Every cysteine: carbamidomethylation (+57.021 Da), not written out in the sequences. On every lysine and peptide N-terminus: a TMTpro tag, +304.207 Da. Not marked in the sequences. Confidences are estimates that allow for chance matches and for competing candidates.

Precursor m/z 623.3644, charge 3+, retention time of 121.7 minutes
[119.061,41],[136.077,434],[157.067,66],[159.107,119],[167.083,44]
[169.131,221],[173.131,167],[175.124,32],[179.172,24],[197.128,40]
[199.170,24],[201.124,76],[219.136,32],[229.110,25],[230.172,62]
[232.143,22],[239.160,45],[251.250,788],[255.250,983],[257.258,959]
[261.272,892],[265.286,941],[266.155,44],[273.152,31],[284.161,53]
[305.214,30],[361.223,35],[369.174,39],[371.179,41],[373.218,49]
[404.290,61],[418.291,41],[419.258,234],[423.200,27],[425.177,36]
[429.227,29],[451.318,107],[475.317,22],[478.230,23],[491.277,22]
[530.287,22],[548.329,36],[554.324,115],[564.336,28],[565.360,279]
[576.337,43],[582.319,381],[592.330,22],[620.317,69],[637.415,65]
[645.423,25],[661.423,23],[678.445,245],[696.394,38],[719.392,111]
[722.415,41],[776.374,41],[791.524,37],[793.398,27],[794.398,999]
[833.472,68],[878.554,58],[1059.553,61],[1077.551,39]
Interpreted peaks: y1 (451.32); y2 (565.36); y3 (678.45); y4 (791.52); y5 (878.55); b1 (419.26); b2 (582.32); b4 (794.40); b7 (1077.55); y2-17 (548.33); y3-17 (661.42); a2 (554.32); int. PVS (284.16); imm(Y) (136.08); tag ion (305.21)
Peptide: NYPDPVSIINK
Estimated confidence: confident
Alternatives: -
PTMs: only the fixed ones | Formula: C73[13C]14H140N16[15N]4O24 | Error: +0.7 ppm | Intensity explained: 31% | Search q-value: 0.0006 | Protein: Isoleucine--tRNA ligase, cytoplasmic (Iars1, G3HP24) | Taxon: Cricetulus griseus | Neutral mass: 1867.071 Da | Stretches of unproven order: P3-D4, P5-V6

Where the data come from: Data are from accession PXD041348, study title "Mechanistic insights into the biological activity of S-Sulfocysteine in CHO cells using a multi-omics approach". The analysed material came from Cricetulus griseus. Experimental condition: run type: fraction series; strain: CHO-K1 GS; material: cells; extract: tryptic peptides, high pH reversed-phase fraction; fraction: fraction 3. Proteins were cut into peptides with trypsin. Instrument of acquisition: timsTOF Pro.